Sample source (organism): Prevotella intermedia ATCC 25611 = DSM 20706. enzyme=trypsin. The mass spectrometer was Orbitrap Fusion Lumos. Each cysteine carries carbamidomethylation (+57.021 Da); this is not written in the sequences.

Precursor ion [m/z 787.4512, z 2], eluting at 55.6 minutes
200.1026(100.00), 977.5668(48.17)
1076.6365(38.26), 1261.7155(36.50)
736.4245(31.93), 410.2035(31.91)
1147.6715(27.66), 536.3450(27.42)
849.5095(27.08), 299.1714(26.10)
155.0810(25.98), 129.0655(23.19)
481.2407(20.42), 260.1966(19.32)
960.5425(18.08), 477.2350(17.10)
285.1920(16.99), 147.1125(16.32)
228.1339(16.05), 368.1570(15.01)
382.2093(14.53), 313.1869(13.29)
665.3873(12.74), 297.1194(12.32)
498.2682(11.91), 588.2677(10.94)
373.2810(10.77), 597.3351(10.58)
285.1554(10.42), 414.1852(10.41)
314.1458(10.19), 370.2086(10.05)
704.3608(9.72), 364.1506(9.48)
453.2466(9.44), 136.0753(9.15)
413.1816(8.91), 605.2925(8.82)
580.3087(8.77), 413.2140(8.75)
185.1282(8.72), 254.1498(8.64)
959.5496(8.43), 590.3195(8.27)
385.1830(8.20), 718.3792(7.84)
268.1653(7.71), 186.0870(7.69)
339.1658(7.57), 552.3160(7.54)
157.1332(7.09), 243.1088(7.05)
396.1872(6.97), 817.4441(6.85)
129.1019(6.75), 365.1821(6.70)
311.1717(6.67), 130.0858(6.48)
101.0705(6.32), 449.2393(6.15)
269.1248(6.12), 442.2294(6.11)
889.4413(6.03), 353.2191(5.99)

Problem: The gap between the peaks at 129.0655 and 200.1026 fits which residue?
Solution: Peak-to-peak difference 71.0371; matches alanine (A), residue mass 71.0371.

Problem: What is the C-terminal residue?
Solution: Lysine, i.e. K.

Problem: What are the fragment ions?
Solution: 147.1125: y1 +K, 260.1966: y2 +I, 373.2810: y3 +L, 536.3450: y4 +Y, 665.3873: y5 +E, 736.4245: y6 +A, 849.5095: y7 +I, 977.5668: y8 +Q, 1076.6365: y9 +V, 1147.6715: y10 +A, 1261.7155: y11 +N, 129.0655: b2 +GA, 200.1026: b3 +A, 313.1869: b4 +L, 498.2682: b6 +NA, 597.3351: b7 +V, 129.1019: y1-H2O, 130.0858: y1-NH3, 959.5496: y8-H2O, 960.5425: y8-NH3, 410.2035: b5-NH3, 481.2407: b6-NH3, 580.3087: b7-NH3, 101.0705: a2, 285.1920: a4, 157.1332: int(AL-CO), 185.1282: int(AL), 186.0870: int(NA), 228.1339: int(LN), 285.1554: int(NAV), 299.1714: int(ALN), 364.1506: int(AEY), 370.2086: int(AALN), 413.2140: int(NAVQ), 442.2294: int(QIAE), 477.2350: int(IAEY), 136.0753: immonium Y

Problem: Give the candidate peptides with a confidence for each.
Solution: GAALNAVQIAEYLIK
Est. probability: 0.99